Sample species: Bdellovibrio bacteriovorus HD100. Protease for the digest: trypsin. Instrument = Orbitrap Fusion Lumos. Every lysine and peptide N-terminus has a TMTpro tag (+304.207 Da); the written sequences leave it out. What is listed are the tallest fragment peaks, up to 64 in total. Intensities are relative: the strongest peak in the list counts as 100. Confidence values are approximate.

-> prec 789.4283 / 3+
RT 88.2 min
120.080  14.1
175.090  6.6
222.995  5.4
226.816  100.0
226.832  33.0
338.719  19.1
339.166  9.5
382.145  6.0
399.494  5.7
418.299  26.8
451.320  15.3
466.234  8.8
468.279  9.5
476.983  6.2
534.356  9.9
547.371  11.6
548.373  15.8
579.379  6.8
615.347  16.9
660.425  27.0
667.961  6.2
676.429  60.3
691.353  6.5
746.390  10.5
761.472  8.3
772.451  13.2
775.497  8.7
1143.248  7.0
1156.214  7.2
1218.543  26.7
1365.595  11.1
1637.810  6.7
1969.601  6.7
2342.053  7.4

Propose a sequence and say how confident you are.
- YFMNADGDFLLVPQK, 99%

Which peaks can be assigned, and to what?
120.08 (immonium F), 338.72 (y3 2+), 451.32 (y1), 468.28 (b1), 579.38 (y2), 615.35 (b2), 676.43 (y3), 746.39 (b3), 775.50 (y4), 1218.54 (b8)

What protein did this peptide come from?
Homogentisate 1,2-dioxygenase (hmgA, Q6MIH3), residues 152 to 166.

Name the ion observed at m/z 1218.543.
Peak at m/z 1218.543, assigned b8: the first 8 residues (YFMNADGD), charge 1+.

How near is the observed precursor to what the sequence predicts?
Using the theoretical m/z of 789.4285, one obtains an error of -0.3 ppm.